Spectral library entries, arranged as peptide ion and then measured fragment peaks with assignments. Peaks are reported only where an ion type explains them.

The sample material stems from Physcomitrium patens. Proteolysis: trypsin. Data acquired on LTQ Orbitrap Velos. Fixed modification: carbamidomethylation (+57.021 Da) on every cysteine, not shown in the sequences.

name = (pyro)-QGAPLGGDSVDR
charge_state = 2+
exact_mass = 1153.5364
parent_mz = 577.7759
# mass;relative abundance;Ion
175.119;2;y1
309.155;3;a4
337.152;9;b4
458.231;15;y9 2+
476.246;6;y4
648.296;14;y6
687.308;4;y7-H2O
705.317;100;y7
818.404;31;y8
915.453;5;y9
Match probability: 99%

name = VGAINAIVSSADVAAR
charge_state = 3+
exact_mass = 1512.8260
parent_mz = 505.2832
# mass;relative abundance;Ion
175.119;5;y1
228.133;3;b3
317.193;7;y3
455.257;4;b5
498.302;4;a6
509.270;17;b6-NH3
526.294;31;b6
531.289;29;y5
602.326;26;y6
622.351;7;b7-NH3
639.385;17;b7
689.361;34;y7
776.391;100;y8
875.455;72;y9
895.495;6;b10-NH3
988.543;10;y10
Match probability: 99%

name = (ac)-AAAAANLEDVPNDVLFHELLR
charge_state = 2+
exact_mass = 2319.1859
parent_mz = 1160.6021
# mass;relative abundance;Ion
256.129;3;b3
327.166;6;b4
398.203;6;b5
512.245;3;b6
625.333;6;b7
667.387;3;y5
726.403;2;y12 2+
814.460;3;y6
927.538;4;y7
962.002;1;y16 2+
1026.603;5;y8
1255.681;2;y10
1335.699;4;y11-NH3
1352.732;100;y11
1451.800;18;y12
1566.829;24;y13
1695.868;30;y14
2320.187;7;parent
Match probability: 99%